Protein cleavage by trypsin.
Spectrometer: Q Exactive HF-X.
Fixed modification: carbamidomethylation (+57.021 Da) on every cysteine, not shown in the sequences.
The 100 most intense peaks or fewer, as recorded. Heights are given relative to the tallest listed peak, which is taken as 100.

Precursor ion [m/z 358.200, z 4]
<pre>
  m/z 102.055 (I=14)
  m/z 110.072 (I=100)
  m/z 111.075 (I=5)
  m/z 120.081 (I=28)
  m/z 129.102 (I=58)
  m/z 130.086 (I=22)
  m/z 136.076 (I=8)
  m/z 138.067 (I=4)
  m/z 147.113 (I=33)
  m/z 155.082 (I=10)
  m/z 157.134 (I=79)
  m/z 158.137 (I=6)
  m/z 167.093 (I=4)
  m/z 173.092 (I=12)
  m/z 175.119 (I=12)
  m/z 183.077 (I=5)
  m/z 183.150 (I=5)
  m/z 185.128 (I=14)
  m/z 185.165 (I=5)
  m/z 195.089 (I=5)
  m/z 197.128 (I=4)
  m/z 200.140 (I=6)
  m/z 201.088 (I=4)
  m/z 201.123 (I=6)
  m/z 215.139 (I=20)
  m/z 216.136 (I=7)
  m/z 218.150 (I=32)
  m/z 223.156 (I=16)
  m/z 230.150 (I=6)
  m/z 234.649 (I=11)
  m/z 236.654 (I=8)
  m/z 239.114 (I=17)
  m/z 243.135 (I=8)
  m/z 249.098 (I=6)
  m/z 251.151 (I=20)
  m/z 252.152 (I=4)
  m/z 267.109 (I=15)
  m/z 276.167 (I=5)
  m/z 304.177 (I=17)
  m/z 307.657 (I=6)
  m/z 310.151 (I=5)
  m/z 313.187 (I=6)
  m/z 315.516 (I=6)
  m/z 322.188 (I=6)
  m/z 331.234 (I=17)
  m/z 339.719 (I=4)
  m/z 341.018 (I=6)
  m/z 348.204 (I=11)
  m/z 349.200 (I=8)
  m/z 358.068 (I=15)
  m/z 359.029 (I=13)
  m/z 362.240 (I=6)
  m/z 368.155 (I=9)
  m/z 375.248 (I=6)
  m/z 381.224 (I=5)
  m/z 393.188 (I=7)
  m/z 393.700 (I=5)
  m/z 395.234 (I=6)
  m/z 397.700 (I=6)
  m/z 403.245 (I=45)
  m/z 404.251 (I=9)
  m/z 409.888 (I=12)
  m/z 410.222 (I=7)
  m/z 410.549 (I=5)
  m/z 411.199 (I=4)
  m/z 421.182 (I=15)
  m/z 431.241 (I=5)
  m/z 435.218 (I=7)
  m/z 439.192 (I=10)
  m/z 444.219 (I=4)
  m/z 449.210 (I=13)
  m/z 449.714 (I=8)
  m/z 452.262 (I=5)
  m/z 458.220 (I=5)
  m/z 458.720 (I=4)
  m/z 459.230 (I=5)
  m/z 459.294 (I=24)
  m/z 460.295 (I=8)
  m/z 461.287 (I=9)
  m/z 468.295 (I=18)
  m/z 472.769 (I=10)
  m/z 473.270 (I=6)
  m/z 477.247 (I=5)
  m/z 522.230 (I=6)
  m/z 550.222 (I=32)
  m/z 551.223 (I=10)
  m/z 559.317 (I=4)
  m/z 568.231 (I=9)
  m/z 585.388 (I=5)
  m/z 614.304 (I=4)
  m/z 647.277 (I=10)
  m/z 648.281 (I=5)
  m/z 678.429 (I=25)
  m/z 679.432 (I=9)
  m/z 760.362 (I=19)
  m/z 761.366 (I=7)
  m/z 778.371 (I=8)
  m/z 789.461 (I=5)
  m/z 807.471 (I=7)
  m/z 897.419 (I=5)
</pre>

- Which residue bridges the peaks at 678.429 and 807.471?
  The gap equals 129.042 and corresponds to glutamate (E), which has a residue mass of 129.043.

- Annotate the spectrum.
  102.055: immonium E, 110.072: immonium H, 111.075: immonium H isotope, 129.102: y1-H2O+, 130.086: y1-NH3+, 147.113: y1+, 157.134: a2+, 158.137: a2+ isotope, 185.128: b2+, 200.140: y2-H2O+, 201.123: y2-NH3+, 218.150: y2+, 234.649: y4++, 310.151: internal ATH, 315.516: y8+++, 322.188: internal HIA, 331.234: y3+, 339.719: y6++, 348.204: internal PLH, 349.200: y9+++, 368.155: internal THE, 395.234: y7-H2O++, 439.192: internal EATH, 461.287: internal PLHI, 468.295: y4+, 472.769: y8++, 473.270: y8++ isotope, 477.247: internal HEPL, 678.429: y6+, 679.432: y6+ isotope, 789.461: y7-H2O+, 807.471: y7+

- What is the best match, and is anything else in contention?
  ALEATHEPLHIAK (near certain, 99%)

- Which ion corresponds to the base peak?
  mz=110.072; ion=immonium H; description=the immonium ion of histidine

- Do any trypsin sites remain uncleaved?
  None were missed.

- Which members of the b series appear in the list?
  b2.

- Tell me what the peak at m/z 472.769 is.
  The signal at m/z 472.769 is annotated y8++: the last 8 residues (HEPLHIAK), charge 2+.